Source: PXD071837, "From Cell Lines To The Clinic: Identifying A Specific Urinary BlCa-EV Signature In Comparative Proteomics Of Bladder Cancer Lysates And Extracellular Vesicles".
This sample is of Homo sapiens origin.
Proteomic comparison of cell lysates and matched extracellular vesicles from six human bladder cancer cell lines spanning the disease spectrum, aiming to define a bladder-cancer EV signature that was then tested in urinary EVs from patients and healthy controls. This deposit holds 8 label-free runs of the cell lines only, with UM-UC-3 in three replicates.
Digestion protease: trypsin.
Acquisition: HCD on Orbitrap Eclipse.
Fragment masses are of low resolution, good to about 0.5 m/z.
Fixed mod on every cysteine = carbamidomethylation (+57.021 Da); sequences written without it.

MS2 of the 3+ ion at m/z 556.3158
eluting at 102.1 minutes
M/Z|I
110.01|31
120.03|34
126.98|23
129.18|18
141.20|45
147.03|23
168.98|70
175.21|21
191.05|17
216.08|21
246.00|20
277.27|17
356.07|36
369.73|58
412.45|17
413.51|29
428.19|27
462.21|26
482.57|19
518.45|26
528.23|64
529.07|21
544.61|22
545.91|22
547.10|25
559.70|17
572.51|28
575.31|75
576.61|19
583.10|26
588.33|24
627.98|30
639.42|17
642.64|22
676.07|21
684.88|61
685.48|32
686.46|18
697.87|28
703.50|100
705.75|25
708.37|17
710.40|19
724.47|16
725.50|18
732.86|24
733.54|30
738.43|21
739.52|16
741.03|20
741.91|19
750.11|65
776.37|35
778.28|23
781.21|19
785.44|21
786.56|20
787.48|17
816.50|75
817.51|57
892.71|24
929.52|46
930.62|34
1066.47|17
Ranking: {"PAMITSHLIQLSLSR": 0.99}
Calculated monoisotopic mass: 1665.9236 Da; Precursor mass error: +1.2 ppm; Explained intensity: 43%; From protein: Ribonuclease P protein subunit p38 (RPP38, P78345); Protein's organism: Homo sapiens; Order not fixed by the main ion series: T5-S6, I9-Q10, S12-S14
Explained peaks: 110.01 is imm. H; 141.20 is a2; 168.98 is b2; 175.21 is y1; 369.73 is b7^2; 462.21 is y4; 547.10 is b10^2; 575.31 is y5; 627.98 is y11^2; 684.88 is y12^2; 703.50 is b13^2 or y6; 741.03 is y13-18^2; 750.11 is y13^2; 785.44 is y14^2; 816.50 is y7; 929.52 is y8; 930.62 is y8 13C; 1066.47 is y9